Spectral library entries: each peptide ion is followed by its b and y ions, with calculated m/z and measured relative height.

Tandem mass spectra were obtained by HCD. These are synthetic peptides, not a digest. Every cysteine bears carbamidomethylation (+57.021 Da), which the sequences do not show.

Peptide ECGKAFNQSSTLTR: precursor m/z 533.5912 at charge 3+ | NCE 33
175.119(14) (y1)
195.129(1) (y3^2+)
245.653(2) (y4^2+)
276.167(21) (y2)
289.169(1) (y5^2+)
290.081(7) (b2)
347.102(1) (b3)
347.155(1) (b6^2+)
389.251(33) (y3)
404.176(2) (b7^2+)
490.298(51) (y4)
546.234(2) (b5)
555.238(1) (b10^2+)
577.330(100) (y5)
626.836(3) (y11^2+)
655.347(22) (y12^2+)
664.362(97) (y6)
693.302(5) (b6)
735.362(6) (y13^2+)
792.421(17) (y7)
807.345(5) (b7)
906.464(7) (y8)
1053.532(5) (y9)
1124.569(7) (y10)

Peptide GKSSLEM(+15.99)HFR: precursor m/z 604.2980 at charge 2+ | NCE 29
175.119(27) (y1)
186.124(68) (b2)
273.156(10) (b3)
322.187(11) (y2)
459.246(27) (y3)
468.224(6) (y7^2+)
511.740(53) (y8^2+)
575.787(20) (y9^2+)
606.282(10) (y4)
735.324(36) (y5)
848.408(20) (y6)
935.440(48) (y7)
1022.472(100) (y8)

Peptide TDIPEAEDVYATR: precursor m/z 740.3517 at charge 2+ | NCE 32
175.119(6) (y1)
217.082(46) (b2)
276.167(3) (y2)
330.166(6) (b3)
347.204(8) (y3)
510.267(16) (y4)
527.246(1) (y9^2+)
556.261(1) (b5)
575.772(88) (y10^2+)
609.336(25) (y5)
627.298(1) (b6)
632.314(4) (y11^2+)
724.362(21) (y6)
756.341(1) (b7)
853.405(19) (y7)
924.442(58) (y8)
1053.485(30) (y9)
1133.500(2) (b10)
1150.537(100) (y10)
1263.622(2) (y11)
1378.649(1) (y12)

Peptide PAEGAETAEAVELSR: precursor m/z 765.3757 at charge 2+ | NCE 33
169.097(100) (b2)
175.119(78) (y1)
262.151(8) (y2)
298.140(50) (b3)
355.161(39) (b4)
375.235(16) (y3)
426.198(20) (b5)
437.735(4) (y8^2+)
504.278(26) (y4)
555.241(17) (b6)
603.346(13) (y5)
656.289(13) (b7)
674.383(32) (y6)
727.326(12) (b8)
803.426(33) (y7)
856.368(16) (b9)
874.463(43) (y8)
975.511(74) (y9)
1104.553(61) (y10)
1175.590(19) (y11)
1232.612(57) (y12)
1361.654(44) (y13)
1432.691(22) (y14)

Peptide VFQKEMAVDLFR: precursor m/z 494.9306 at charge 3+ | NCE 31
175.119(11) (y1)
247.144(12) (b2)
316.674(1) (b5^2+)
322.187(17) (y2)
325.187(2) (y5^2+)
375.203(4) (b3)
382.194(1) (b6^2+)
417.713(1) (b7^2+)
435.271(42) (y3)
503.298(2) (b4)
550.298(100) (y4)
554.795(18) (y9^2+)
618.824(4) (y10^2+)
632.340(8) (b5)
649.367(43) (y5)
692.358(20) (y11^2+)
720.404(30) (y6)
763.381(7) (b6)
834.418(19) (b7)
851.444(19) (y7)
980.487(32) (y8)
1048.513(1) (b9)
1108.582(12) (y9)